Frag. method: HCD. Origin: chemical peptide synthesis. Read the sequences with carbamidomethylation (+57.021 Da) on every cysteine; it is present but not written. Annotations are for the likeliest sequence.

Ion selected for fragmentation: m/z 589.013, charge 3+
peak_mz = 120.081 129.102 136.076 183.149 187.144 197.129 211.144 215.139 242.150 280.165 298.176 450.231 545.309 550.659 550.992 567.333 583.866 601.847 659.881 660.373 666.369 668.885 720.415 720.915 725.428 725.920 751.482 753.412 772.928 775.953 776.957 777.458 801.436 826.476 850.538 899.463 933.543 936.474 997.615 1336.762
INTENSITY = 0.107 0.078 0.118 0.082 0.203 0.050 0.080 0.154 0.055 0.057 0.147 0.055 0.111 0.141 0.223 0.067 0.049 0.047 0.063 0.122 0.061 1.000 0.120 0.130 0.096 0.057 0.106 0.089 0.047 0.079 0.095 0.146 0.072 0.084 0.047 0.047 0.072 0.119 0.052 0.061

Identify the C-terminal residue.
Lysine [K].

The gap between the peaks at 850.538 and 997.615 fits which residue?
The observed gap, 147.077, agrees with the residue mass of phenylalanine (F), 147.068.

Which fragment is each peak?
y7 850.538
y8 997.615
y12 1336.762
y12^2 668.885
y13^2 725.428
y14^2 775.953
y15^2 826.476
b2 215.139
y1-18 129.102
y12-18^2 659.881
y12-17^2 660.373
b2-18 197.129
b3-18 298.176
a2 187.144
int. IP-28 183.149
int. IP 211.144
imm(F) 120.081
imm(Y) 136.076

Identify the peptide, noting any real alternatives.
{"LTTIPNGAFVYLSKLK": "very strong, 99%"}

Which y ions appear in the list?
y7, y8, y12, y13, y14 and y15.

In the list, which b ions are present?
b2.